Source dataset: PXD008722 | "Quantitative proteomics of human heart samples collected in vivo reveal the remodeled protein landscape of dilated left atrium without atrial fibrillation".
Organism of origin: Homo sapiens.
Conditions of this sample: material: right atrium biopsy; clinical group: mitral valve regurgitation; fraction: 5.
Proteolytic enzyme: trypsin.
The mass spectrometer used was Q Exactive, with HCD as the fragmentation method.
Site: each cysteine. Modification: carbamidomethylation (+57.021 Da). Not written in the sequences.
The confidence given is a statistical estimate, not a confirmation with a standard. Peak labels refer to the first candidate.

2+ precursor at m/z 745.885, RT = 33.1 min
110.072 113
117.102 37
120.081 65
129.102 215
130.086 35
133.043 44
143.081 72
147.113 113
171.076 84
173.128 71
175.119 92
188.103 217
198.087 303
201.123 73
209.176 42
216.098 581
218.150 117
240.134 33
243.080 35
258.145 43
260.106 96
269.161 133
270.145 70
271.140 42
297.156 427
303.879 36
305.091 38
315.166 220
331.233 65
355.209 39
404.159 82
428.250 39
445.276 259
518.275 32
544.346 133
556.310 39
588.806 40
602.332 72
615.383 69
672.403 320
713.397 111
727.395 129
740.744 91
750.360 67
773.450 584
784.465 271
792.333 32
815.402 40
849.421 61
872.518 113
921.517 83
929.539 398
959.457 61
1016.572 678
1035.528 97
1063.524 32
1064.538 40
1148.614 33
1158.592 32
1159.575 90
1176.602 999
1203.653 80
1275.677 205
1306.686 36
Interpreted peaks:
ion	m/z
y1-H2O	129.102
y1-NH3	130.086
imm. C(cam)	133.043
y1	147.113
a2	188.103
b2-H2O	198.087
y2-NH3	201.123
b2	216.098
y2	218.150
int GVT-H2O	240.134
int GVT	258.145
int VC	260.106
b3-H2O	297.156
int CSG	305.091
b3	315.166
y3	331.233
int VCSG	404.159
y4-NH3	428.250
y4	445.276
y5	544.346
y12++	588.806
y6	615.383
y7	672.403
y8	773.450
y9	872.518
y10	929.539
y11	1016.572
y12-H2O	1158.592
y12-NH3	1159.575
y12	1176.602
y13	1275.677
Potential peptides: {"NTVCSGVTGAVNLAK": 0.99}
PTMs: only the fixed ones
Calculated mass: 1489.7559 Da
Explained intensity: 74%
Backbone bonds with an ion: 13 of 14
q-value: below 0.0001
Protein's organism: Homo sapiens
Measured neutral mass: 1489.755 Da